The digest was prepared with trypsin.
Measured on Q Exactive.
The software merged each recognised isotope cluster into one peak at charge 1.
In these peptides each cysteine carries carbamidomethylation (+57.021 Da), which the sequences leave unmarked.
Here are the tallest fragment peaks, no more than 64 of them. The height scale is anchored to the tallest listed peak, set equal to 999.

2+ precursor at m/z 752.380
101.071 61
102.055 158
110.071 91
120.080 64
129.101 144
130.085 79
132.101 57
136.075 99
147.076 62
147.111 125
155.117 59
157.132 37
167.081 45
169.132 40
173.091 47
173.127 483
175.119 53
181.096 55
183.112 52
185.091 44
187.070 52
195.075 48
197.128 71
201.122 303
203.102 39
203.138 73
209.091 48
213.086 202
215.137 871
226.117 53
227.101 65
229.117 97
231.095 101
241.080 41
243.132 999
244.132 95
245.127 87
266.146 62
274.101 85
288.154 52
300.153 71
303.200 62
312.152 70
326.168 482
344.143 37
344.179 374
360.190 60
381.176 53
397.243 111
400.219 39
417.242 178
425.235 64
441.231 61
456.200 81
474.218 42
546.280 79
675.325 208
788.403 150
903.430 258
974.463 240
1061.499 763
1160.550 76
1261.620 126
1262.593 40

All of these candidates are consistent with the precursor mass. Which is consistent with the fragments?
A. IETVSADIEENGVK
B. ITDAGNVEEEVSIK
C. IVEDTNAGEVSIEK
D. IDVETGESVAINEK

A

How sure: 99%
Ion assignments: 102.055 is immonium E; 129.101 is y1-H2O; 130.085 is y1-NH3; 147.111 is y1; 173.127 is internal-TV-CO; 183.112 is internal-TV-H2O; 187.070 is internal-AD; 201.122 is internal-TV; 203.102 is internal-ET-CO; 213.086 is internal-ET-H2O; 215.137 is a2; 229.117 is internal-DI; 231.095 is internal-ET; 243.132 is b2; 274.101 is internal-SAD; 288.154 is internal-TVS; 300.153 is internal-ADI; 303.200 is y3; 326.168 is b3-H2O; 344.179 is b3; 400.219 is y4-NH3; 417.242 is y4; 425.235 is b4-H2O; 546.280 is y5; 675.325 is y6; 788.403 is y7; 903.430 is y8; 974.463 is y9; 1061.499 is y10; 1261.620 is y12